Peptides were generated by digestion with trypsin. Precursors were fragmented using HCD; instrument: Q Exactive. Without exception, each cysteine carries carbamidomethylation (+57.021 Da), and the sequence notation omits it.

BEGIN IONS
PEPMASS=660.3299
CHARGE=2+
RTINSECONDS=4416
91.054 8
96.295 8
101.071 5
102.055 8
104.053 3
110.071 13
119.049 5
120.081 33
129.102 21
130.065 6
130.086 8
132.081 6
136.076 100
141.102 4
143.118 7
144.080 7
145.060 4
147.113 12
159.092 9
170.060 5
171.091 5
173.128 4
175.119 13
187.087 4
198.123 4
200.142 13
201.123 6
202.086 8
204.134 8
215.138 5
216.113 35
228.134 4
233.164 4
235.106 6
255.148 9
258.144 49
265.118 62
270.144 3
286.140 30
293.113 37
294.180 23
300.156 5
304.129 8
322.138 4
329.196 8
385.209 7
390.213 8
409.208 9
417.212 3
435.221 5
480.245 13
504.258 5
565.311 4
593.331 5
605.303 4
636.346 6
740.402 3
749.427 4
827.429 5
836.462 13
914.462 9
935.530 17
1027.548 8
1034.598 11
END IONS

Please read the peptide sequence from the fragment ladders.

The precursor sits at m/z 660.3299 with charge 2+, so the neutral mass is 1318.645 Da.

The y ions, taken from the C-terminus, build up from water plus a proton (19.018):
y1 147.113: +128.095 = K
y2 294.180: +147.067 = F
y3 409.208: +115.028 = D
y4 480.245: +71.037 = A
y5 593.331: +113.086 = L/I
y6 740.402: +147.071 = F
y7 827.429: +87.027 = S
y8 914.462: +87.033 = S
y9 1027.548: +113.086 = L/I
Gap between the last y ion and the whole peptide (MH+): 292.10 = maybe E + Y; order not shown

Together the steps give <gap 292.10>LSSFLADFK, with each open stretch written as its mass. I and L are not distinguished.

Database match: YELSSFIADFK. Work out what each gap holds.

YE weighs 292.106, for the gap of 292.10.
Peptide mass: 1318.645 Da (calculated).

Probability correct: 0.99
Peak annotations: 147.113 = y1, 294.180 = y2, 409.208 = y3, 480.245 = y4, 593.331 = y5, 740.402 = y6, 827.429 = y7, 914.462 = y8, 1027.548 = y9, 293.113 = b2, 129.102 = y1-H2O, 130.086 = y1-NH3, 265.118 = a2, 173.128 = int(LS-CO), 201.123 = int(LS), 235.106 = int(SF), 300.156 = int(IAD), 304.129 = int(SSF-H2O), 322.138 = int(SSF), 435.221 = int(LSSF), 102.055 = immonium E, 120.081 = immonium F, 136.076 = immonium Y